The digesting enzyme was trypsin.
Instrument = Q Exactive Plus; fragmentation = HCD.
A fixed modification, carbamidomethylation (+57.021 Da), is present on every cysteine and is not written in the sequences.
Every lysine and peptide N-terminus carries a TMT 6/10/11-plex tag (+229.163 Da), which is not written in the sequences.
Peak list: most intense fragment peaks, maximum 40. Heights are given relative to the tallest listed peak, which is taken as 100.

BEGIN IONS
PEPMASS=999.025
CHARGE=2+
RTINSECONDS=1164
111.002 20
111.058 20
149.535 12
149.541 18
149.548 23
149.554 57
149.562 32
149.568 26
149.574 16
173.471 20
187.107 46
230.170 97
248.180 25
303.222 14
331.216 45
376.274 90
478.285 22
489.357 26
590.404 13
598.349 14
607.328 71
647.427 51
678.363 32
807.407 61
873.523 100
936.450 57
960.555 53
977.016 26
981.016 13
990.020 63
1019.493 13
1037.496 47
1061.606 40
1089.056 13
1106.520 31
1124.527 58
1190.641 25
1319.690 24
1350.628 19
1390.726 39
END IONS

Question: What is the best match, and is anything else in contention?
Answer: TFEAEETSPEGTIK (very high)

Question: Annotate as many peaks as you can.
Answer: intact tag = 230.170, a1 = 303.222, b1 = 331.216, y1 = 376.274, b2 = 478.285, y2 = 489.357, y3 = 590.404, b3 = 607.328, y4 = 647.427, b4 = 678.363, b5 = 807.407, y6 = 873.523, b6 = 936.450, y7 = 960.555, parent-18^2+ = 990.020, b7-18 = 1019.493, b7 = 1037.496, y8 = 1061.606, b8-18 = 1106.520, b8 = 1124.527, y9 = 1190.641, y10 = 1319.690, b10 = 1350.628, y11 = 1390.726